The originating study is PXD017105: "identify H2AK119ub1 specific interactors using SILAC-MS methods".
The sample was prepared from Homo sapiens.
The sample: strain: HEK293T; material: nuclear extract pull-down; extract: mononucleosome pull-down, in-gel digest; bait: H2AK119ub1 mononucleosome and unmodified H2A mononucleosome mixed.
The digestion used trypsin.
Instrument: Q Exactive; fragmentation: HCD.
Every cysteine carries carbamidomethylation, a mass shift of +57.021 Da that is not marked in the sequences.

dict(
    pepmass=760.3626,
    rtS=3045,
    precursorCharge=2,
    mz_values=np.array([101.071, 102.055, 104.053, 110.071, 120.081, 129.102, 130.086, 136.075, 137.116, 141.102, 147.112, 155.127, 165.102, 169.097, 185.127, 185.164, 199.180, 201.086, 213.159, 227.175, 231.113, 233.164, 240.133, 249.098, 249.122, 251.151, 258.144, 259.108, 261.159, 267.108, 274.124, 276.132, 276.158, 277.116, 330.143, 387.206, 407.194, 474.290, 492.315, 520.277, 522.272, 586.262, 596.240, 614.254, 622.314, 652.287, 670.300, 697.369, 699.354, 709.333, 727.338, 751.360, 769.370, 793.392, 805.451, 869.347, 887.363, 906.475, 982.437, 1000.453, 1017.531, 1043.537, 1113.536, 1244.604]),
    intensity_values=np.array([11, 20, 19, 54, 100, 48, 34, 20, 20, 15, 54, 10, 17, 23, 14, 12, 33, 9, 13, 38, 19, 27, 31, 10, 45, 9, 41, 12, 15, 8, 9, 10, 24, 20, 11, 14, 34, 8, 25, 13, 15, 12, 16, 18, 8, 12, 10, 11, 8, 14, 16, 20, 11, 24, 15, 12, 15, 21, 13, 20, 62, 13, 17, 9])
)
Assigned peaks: 102.055 (a(1)), 104.053 (Imm-M), 110.071 (Imm-H), 120.081 (Imm-F), 129.102 (y(1)-H2O), 130.086 (y(1)-NH3), 147.112 (y(1)), 199.180 (LL-CO internal), 201.086 (AE internal), 227.175 (LL internal), 249.098 (EH-H2O internal), 249.122 (a(2)), 251.151 (HI internal), 258.144 (y(2)-H2O), 259.108 (b(2)-H2O), 267.108 (EH internal), 276.158 (y(2)), 277.116 (b(2)), 330.143 (b(3)-H2O), 387.206 (ICL internal), 407.194 (y(3)), 520.277 (y(4)), 522.272 (y(8)^2), 586.262 (a(5)), 596.240 (b(5)-H2O), 614.254 (b(5)), 622.314 (y(10)^2), 709.333 (b(6)-H2O), 727.338 (b(6)), 751.360 (precursor-H2O^2), 793.392 (y(6)), 887.363 (b(7)), 906.475 (y(7)), 982.437 (b(8)-H2O), 1000.453 (b(8)), 1043.537 (y(8)), 1113.536 (b(9))
Top candidate: EFAEHICLLMEK
ID confidence: 0.90
Modifications: only the fixed ones | Formula: C67H106N16O20S2 | Mass error: -6.9 ppm | Intensity explained: 66% | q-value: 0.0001 | Source protein: N-acylneuraminate cytidylyltransferase (CMAS, Q8NFW8) | Position in protein: 416-427 | Taxon: Homo sapiens | Residues the ladder does not order: E1-F2, A3-E4